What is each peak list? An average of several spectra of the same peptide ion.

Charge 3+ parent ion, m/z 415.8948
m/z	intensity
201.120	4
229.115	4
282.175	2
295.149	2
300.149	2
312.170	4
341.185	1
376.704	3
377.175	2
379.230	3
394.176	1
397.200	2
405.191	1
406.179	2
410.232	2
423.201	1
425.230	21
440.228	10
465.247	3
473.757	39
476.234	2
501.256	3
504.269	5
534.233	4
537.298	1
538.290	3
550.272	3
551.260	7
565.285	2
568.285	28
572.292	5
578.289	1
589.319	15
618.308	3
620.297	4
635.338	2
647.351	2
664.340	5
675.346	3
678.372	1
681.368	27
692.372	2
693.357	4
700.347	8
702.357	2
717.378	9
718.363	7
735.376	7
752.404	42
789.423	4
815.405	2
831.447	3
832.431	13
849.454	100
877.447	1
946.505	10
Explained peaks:
201.12 → a2
229.12 → b2
282.18 → int(PAL)
295.15 → y2-NH3
300.15 → b3
312.17 → y2
341.19 → y5 2+
376.70 → y6 2+
379.23 → int(PPAL)
394.18 → int(QQH)
397.20 → b4
410.23 → int(PALQ)
423.20 → y3-NH3
425.23 → y7 2+
440.23 → y3
465.25 → y8-NH3 2+
473.76 → y8 2+
537.30 → a6
538.29 → int(PALQQ)
550.27 → y4-H2O
551.26 → y4-NH3
565.29 → b6
568.29 → y4
635.34 → int(PPALQQ)
664.34 → y5-NH3
675.35 → int(PALQQH)
678.37 → b7
681.37 → y5
735.38 → y6-NH3
752.40 → y6
832.43 → y7-NH3
849.45 → y7
946.51 → y8
Proposed peptide: VEAPPALQQHR - almost certain
Modified residues: none
Share of listed intensity explained: 80%

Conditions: The biological material was derived from Zea mays. The peptide ions were fragmented by CID.